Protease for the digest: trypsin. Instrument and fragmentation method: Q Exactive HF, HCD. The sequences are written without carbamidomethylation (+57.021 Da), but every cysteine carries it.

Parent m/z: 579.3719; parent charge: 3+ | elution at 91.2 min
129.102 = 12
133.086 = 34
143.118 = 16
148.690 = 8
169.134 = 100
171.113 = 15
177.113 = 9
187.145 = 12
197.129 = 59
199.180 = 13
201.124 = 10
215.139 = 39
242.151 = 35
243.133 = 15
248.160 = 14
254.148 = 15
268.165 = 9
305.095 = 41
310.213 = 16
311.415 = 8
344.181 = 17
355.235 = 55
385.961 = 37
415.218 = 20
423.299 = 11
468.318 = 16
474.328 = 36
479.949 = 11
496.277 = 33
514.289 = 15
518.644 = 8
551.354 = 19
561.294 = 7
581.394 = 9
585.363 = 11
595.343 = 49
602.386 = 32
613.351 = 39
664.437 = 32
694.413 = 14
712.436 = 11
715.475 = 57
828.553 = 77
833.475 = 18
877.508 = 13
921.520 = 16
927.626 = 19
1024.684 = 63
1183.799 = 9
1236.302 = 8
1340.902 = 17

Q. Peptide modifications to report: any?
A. None.

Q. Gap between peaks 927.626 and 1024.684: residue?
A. Gap of 97.058 observed, consistent with residue mass 97.053 for proline (P).

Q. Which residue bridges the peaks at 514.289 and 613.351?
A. Observed difference: 99.062. Matching residue: valine (V). Residue mass: 99.068.

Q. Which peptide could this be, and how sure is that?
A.
- VATLEVVPVLLQLLTK | 99%

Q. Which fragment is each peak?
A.
ion	m/z
y1-H2O	129.102
a2	143.118
internal VP-CO	169.134
b2	171.113
internal TL-CO	187.145
internal VP	197.129
internal TL	215.139
internal LQ	242.151
internal LE	243.133
y2	248.160
b3-H2O	254.148
internal PVL	310.213
internal TLE	344.181
internal LLQ	355.235
internal ATLE	415.218
internal PVLL	423.299
internal LLQL	468.318
y4	474.328
b5-H2O	496.277
b5	514.289
internal PVLLQ	551.354
y5-NH3	585.363
b6-H2O	595.343
y5	602.386
b6	613.351
internal PVLLQL	664.437
b7-H2O	694.413
b7	712.436
y6	715.475
y7	828.553
y8	927.626
y9	1024.684

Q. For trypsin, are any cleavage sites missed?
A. No site was missed.

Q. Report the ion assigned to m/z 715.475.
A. The identity of the m/z 715.475 peak is y6: the last 6 residues (LQLLTK), charge 1+.

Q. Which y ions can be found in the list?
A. y2, y4, y5, y6, y7, y8 and y9.